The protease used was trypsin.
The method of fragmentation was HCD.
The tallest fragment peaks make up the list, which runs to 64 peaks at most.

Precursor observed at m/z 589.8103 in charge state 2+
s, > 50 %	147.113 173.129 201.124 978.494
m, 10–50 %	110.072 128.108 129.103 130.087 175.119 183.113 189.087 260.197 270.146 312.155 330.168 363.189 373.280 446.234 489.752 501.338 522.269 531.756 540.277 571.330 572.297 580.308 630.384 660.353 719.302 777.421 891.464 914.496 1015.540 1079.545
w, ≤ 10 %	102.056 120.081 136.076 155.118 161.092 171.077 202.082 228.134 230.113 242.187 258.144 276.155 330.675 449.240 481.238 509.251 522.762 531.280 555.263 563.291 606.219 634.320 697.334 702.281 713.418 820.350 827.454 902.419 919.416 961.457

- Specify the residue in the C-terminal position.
  That is lysine (K).

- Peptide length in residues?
  The peptide has 10 residues.

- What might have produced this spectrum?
  VTSNM(ox)EQIIK
Chance of being right: 99%
Also possible: none

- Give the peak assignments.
  978.494 y8, 173.129 a2, 147.113 y1, 201.124 b2, 260.197 y2, 914.496 y8-CH4SO, 129.103 y1-H2O, 891.464 y7, 130.087 y1-NH3, 1079.545 y9, 777.421 y6, 630.384 y5, 540.277 y9^2, 183.113 b2-H2O, 489.752 y8^2, 446.234 y7^2, 373.280 y3, 531.756 y9-NH3^2, 501.338 y4, 1015.540 y9-CH4SO, 270.146 b3-H2O, 189.087 internal-TS, 161.092 internal-TS-CO, 202.082 internal-SN, 713.418 y6-CH4SO, 171.077 internal-TS-H2O, 481.238 y8-NH3^2, 242.187 y2-H2O, 961.457 y8-NH3, 919.416 b8, 102.056 immonium E

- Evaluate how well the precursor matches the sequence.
  The calculated m/z is 589.8079, so the error is +4.0 ppm.

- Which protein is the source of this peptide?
  Myosin-6 (MYH6, P13533), residues 1233 to 1242; it is shared, with other genes numbering 1.

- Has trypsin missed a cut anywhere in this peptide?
  The peptide contains none.

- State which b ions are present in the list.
  b2 and b8.